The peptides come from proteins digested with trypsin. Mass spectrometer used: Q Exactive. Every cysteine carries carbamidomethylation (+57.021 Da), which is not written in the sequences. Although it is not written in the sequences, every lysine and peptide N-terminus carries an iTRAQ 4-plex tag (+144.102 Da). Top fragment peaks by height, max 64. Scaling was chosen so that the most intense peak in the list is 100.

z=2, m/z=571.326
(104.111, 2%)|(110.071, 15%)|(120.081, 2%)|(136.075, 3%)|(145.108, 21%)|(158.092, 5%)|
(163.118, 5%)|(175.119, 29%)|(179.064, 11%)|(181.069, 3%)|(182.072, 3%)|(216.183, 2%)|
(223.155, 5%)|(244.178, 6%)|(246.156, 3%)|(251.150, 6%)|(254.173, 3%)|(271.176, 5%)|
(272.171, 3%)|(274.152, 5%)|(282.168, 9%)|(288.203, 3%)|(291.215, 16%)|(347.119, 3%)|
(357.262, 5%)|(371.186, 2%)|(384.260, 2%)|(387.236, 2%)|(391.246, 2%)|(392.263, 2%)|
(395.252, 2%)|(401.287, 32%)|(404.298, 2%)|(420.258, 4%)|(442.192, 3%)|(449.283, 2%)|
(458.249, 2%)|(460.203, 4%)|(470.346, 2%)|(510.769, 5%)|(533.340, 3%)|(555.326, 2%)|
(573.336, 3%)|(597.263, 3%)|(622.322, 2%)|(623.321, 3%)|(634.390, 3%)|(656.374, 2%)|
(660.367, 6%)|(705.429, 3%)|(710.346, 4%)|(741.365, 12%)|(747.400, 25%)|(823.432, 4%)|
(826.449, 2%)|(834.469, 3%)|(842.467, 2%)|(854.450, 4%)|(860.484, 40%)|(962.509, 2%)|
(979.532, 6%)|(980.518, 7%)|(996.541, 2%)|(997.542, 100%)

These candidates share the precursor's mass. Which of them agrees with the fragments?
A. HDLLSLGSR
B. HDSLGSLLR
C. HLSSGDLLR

Best fit: C
Counting the matched b and y ions gives 3 for A, 8 for B and 12 for C.

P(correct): 99%
Ions assigned: y(8)+ at 860.484, y(3)+ at 401.287, y(1)+ at 175.119, y(7)+ at 747.400, cleaved tag at 145.108, imm(H) at 110.071, b(6)+ at 741.365, b(1)+ at 282.168, y(6)+ at 660.367, y(2)-NH3+ at 271.176, y(1)-NH3+ at 158.092, b(7)+ at 854.450, a(1)+ at 254.173, int. SSGD at 347.119, y(5)+ at 573.336, y(2)+ at 288.203, b(2)+ at 395.252, y(8)-H2O+ at 842.467, y(3)-NH3+ at 384.260, y(5)-H2O+ at 555.326, b(6)++ at 371.186, a(7)+ at 826.449